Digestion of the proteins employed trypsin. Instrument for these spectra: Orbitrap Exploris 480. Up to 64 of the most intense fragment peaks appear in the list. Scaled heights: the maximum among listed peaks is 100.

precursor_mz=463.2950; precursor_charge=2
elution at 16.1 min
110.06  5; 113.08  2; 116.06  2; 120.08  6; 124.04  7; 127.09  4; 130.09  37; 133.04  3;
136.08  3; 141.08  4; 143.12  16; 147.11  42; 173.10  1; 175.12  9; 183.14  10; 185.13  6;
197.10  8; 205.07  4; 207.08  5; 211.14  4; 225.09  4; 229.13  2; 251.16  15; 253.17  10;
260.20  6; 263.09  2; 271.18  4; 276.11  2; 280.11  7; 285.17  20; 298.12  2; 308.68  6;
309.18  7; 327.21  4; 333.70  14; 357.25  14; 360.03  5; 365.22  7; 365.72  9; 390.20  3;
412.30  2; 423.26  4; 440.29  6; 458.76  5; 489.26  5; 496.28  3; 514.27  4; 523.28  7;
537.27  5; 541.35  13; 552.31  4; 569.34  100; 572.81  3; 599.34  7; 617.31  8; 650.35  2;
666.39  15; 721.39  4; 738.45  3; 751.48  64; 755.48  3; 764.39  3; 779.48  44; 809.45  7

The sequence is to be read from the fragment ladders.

With m/z 463.2950 and charge 2+, the precursor has a neutral mass of 924.575 Da.

y series, read from the C-terminus, starting from water plus a proton (19.018):
y1 147.11: +128.09 = K
y2 260.20: +113.09 = L/I
y3 357.25: +97.05 = P
y? 755.48: +398.23 = a gap (residues unknown)
Remainder from the last y ion to MH+: 170.10 = L/I with the terminal +57.02

b series, N-terminal residue first, counted from a proton (1.007):
b? 327.21: +326.20 = a gap (residues unknown)
b? 440.29: +113.08 = L/I
b? 569.34: +129.05 = E
b? 666.39: +97.05 = P
b? 779.48: +113.09 = L/I
Step from the last b ion to MH+ less water: 128.09 = K

Between the cleavages of b 327.21 and y 755.48, by the precursor mass: 156.10 = R

The matched peptide reads (+57.02)-LRLEPLK and has a calculated mass of 924.576 Da. The mass differences alone cannot distinguish L from I.

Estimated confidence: highly likely, 85%
Ion assignments: y1 (147.11), y2 (260.20), y3 (357.25), y6 (755.48), b2 (327.21), b3 (440.29), b4 (569.34), b4(2+) (285.17), b5 (666.39), b5(2+) (333.70), b6 (779.48), y1-NH3 (130.09), y6-NH3 (738.45), b4-NH3 (552.31), a1 (143.12), a3 (412.30), a4 (541.35), a6 (751.48), int(PL) (211.14)